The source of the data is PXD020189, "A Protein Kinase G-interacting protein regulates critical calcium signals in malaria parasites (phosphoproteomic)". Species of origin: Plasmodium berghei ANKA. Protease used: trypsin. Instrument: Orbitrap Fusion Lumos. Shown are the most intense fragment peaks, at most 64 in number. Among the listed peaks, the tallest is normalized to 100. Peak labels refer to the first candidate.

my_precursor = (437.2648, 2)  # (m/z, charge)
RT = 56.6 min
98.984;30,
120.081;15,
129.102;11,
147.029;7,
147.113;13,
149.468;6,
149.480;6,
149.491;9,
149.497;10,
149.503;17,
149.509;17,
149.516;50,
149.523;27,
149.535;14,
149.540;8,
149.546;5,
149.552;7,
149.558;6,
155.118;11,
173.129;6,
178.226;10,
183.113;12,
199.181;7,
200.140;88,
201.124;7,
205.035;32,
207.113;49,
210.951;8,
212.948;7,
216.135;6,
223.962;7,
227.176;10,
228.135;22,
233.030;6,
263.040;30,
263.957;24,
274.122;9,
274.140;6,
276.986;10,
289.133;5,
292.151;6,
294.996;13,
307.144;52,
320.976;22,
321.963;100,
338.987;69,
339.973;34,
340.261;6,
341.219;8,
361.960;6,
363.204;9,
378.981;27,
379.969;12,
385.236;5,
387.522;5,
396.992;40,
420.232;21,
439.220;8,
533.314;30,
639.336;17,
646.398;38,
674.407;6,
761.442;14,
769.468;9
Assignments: y1+ +K (147.113) | y2+ +C(+57.02) (307.144) | y3+ +L (420.232) | y4+ +L (533.314) | y5+ +L (646.398) | b2+ +NL (228.135) | b3+ +L (341.219) | y1-H2O+ (129.102) | y2-H2O+ (289.133) | a2+ (200.140) | LLL internal (340.261)
Best match: NLLLLC(+57.02)K
Confidence: firm
Precursor error: -0.4 ppm | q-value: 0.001 | Measured neutral mass: 872.515 Da